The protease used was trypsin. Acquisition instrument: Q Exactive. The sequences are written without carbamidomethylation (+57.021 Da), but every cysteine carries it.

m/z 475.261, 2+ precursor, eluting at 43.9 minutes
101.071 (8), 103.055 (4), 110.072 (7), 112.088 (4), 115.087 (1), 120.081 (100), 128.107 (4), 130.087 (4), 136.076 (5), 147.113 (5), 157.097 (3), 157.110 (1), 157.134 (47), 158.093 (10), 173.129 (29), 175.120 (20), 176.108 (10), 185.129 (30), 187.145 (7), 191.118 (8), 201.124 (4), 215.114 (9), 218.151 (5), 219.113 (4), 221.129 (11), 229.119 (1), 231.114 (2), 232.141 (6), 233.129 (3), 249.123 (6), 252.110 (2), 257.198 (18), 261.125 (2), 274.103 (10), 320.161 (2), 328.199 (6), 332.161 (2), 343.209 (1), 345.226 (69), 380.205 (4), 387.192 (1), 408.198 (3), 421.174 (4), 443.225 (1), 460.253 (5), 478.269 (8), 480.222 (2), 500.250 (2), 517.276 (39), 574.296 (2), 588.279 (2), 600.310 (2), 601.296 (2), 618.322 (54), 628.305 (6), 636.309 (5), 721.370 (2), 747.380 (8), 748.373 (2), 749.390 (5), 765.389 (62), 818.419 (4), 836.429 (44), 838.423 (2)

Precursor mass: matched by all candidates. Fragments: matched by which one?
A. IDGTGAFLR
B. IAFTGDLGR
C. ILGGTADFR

Option B.

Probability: 99%
Peak labels:
112.088 Imm-R-NH3
120.081 Imm-F
157.110 y1-H2O
157.134 a2
158.093 y1-NH3
175.120 y1
185.129 b2
191.118 int(AF-CO)
201.124 int(DL-CO)
215.114 y2-NH3
219.113 int(AF)
221.129 int(FT-CO)
229.119 int(DL)
231.114 int(FT-H2O)
232.141 y2
249.123 int(FT)
274.103 int(TGD)
320.161 int(AFT)
328.199 y3-NH3
345.226 y3
387.192 int(TGDL)
421.174 int(FTGD)
443.225 y4-NH3
460.253 y4
500.250 y5-NH3
517.276 y5
600.310 y6-H2O
601.296 y6-NH3
618.322 y6
747.380 y7-H2O
765.389 y7
818.419 y8-H2O
836.429 y8